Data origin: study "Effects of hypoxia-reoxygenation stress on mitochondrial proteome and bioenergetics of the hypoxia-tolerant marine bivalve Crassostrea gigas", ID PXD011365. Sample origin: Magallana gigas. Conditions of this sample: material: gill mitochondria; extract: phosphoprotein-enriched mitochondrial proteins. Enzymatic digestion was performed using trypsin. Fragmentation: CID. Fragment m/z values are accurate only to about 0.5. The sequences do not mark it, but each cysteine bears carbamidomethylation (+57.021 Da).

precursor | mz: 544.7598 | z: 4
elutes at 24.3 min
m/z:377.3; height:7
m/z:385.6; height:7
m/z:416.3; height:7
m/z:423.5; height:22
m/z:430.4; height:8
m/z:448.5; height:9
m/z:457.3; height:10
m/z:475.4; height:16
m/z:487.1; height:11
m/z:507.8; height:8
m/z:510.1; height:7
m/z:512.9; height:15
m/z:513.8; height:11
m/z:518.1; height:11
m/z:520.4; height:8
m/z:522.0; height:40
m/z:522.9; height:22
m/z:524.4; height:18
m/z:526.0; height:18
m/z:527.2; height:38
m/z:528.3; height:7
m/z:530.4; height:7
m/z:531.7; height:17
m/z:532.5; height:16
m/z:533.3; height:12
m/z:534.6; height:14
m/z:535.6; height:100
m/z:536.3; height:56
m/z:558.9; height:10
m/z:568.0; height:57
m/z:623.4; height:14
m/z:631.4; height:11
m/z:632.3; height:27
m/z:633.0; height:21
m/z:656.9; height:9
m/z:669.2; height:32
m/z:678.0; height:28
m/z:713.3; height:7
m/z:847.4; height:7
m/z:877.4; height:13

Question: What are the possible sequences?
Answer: GNLHTDDCESSDTKEIVKK
Confidence: 99%

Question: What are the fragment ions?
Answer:
- b7++, 377.3
- y7++, 423.5
- b8++, 457.3
- y12+++, 475.4
- b9-H2O++, 512.9
- b9++, 522.0
- y9++, 524.4
- y10++, 568.0
- y16+++, 631.4
- y11++, 632.3
- y17+++, 669.2

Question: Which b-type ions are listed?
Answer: b7, b8 and b9.

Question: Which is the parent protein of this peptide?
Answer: Plasminogen (CGI_10002385, K1Q0M9), residues 747 to 765 (other genes whose proteins hold it: 1).